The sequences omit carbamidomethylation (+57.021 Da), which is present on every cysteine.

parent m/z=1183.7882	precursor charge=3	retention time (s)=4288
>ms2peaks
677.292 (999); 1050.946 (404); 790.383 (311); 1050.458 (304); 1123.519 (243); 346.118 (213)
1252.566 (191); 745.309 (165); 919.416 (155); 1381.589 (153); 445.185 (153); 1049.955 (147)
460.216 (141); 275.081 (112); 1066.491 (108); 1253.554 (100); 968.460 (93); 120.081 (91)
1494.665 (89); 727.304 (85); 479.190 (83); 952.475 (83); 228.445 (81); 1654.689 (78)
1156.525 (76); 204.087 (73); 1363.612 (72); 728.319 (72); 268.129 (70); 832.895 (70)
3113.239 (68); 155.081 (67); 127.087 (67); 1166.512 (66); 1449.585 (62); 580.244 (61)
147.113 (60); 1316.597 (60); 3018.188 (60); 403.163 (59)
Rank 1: NCAVCNCGGGPCDSVTGECLEEGFELPTGCDK
Match confidence: fairly high
Molecular formula: C139H217N41O56S6; Mass error: -8.1 ppm; Share of listed intensity explained: 61%; Bond coverage: 15 of 31; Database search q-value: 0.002
Peak labels:
- immonium F, 120.081
- int(GP-CO), 127.087
- y1, 147.113
- int(GP), 155.081
- b2, 275.081
- b3, 346.118
- int(ECL), 403.163
- b4, 445.185
- y8(2+), 460.216
- y4, 479.190
- y5, 580.244
- y6, 677.292
- y7, 790.383
- y8, 919.416
- y9, 1066.491
- y10, 1123.519
- y11, 1252.566
- y12, 1381.589
- y13, 1494.665
- y14, 1654.689

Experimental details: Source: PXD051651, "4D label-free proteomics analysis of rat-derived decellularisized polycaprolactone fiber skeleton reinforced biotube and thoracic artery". Taxon: Rattus norvegicus. Conditions of this sample: material: decellularized polycaprolactone fiber reinforced biotube. Digestion: trypsin. The spectra come from Orbitrap Fusion, and fragmentation was by HCD.